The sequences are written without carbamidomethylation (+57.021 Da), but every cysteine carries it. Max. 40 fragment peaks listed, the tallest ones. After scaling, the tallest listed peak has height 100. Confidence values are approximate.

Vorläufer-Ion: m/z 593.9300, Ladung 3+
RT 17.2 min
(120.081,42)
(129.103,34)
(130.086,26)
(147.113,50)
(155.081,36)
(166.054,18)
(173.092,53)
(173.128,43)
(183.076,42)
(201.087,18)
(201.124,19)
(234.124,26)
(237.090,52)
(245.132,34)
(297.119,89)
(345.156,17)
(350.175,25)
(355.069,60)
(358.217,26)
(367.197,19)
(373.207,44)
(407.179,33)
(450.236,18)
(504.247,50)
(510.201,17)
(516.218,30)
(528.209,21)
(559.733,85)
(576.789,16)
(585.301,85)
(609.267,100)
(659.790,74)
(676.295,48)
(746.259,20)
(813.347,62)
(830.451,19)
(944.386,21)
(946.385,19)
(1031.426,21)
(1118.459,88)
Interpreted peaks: F immonium at 120.081 | y1-H2O at 129.103 | y1-NH3 at 130.086 | y1 at 147.113 | a2 at 173.092 | internal-TV-CO at 173.128 | b2-H2O at 183.076 | b2 at 201.087 | internal-TV at 201.124 | b3-H2O at 297.119 | y3 at 373.207 | y7^2 at 407.179 | y4 at 504.247 | y9^2 at 516.218 | y10^2 at 559.733 | y11^2 at 609.267 | y12^2 at 659.790 | y6 at 676.295 | y7 at 813.347 | y8 at 944.386 | y9 at 1031.426 | y10 at 1118.459
Best candidate: EANFTVSSMHGDMPQ[+0.9840]K
Match probability: 99%
Other contenders: -
PTMs: deamidation on Q15; Formula: C74H114N20O27S2; Precursor mass error: +4.4 ppm; From protein: Eukaryotic initiation factor 4A-III (EIF4A3, P38919); Protein positions: 299-314

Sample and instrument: This sample is of Homo sapiens origin. Sample conditions: run type: fraction series; strain: HEK293; material: cells; fraction: 12. enzyme=trypsin. Method used for fragmentation: HCD.